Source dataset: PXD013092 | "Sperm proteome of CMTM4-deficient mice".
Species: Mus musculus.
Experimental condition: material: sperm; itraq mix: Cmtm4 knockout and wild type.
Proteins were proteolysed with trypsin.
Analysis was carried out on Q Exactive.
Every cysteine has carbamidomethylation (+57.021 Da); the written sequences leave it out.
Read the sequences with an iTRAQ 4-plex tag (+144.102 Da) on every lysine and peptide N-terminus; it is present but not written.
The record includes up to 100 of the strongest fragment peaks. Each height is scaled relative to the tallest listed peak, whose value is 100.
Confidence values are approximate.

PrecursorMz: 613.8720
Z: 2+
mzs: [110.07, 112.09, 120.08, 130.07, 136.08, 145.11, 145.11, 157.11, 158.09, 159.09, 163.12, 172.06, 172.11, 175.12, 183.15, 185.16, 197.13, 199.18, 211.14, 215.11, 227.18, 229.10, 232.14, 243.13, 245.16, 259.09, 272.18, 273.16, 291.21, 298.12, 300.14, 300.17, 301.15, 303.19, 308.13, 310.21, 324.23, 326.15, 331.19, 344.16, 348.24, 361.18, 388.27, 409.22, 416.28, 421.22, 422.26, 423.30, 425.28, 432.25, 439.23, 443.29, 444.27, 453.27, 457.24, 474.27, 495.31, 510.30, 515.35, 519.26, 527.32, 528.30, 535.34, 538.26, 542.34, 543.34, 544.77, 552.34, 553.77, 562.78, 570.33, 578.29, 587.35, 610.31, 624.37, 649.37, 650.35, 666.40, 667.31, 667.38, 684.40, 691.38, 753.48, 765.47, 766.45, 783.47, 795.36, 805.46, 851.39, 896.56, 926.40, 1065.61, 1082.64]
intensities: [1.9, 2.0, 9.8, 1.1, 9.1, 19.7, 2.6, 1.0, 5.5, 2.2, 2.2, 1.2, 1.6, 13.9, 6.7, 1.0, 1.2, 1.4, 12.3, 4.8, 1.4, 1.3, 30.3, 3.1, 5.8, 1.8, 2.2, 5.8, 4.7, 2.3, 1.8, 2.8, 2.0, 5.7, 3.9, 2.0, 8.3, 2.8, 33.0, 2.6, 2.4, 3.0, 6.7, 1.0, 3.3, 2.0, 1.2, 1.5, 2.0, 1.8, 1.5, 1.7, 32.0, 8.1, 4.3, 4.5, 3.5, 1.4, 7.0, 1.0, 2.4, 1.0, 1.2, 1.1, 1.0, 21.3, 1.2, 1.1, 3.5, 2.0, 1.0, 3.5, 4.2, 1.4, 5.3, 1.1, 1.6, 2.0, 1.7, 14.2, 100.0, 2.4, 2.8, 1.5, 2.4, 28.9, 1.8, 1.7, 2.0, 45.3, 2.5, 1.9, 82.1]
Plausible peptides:
- WLVPLLEGR (prob. 0.99)
Bonds covered: 8 of 8
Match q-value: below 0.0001
Order taken from the database: none
Ions assigned: y1 = 175.12 | y2 = 232.14 | y3 = 361.18 | y4 = 474.27 | y5 = 587.35 | y6 = 684.40 | y7 = 783.47 | y8 = 896.56 | b1 = 331.19 | b2 = 444.27 | b3 = 543.34 | b5 = 753.48 | y1-H2O = 157.11 | y1-NH3 = 158.09 | y2-NH3 = 215.11 | y3-NH3 = 344.16 | y4-NH3 = 457.24 | y5-NH3 = 570.33 | y6-H2O = 666.40 | y6-NH3 = 667.38 | y7-H2O = 765.47 | y7-NH3 = 766.45 | a1 = 303.19 | a2 = 416.28 | a3 = 515.35 | PL-CO internal = 183.15 | VP internal = 197.13 | LL-CO internal = 199.18 | PL internal = 211.14 | LL internal = 227.18 | LE internal = 243.13 | LVP internal = 310.21 | PLL internal = 324.23 | LVPL internal = 423.30 | PLLE internal = 453.27 | PLLEG internal = 510.30 | imm(R-NH3) = 112.09 | imm(W) = 159.09 | intact tag = 145.11